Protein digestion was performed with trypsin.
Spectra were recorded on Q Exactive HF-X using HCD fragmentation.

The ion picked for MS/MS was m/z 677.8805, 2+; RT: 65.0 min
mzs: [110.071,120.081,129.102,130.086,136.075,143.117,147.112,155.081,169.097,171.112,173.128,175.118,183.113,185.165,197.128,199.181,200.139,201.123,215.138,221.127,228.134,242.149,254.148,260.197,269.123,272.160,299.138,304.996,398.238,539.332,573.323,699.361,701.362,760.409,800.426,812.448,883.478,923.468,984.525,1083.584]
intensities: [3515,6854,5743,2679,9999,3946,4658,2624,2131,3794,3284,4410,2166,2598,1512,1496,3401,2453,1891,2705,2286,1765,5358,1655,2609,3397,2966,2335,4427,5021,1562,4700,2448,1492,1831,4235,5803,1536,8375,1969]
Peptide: GITVTAIC(+57.02)PGPIR (99%)
Elemental formula: C59H103N17O17S
Measured neutral mass: 1353.746 Da
What each peak is: a2 (143.117), b2 (171.112), y1 (175.118), b3-H2O (254.148), b3 (272.160), y5 (539.332), y6 (699.361), y7 (812.448), y8 (883.478), y9 (984.525), y10 (1083.584)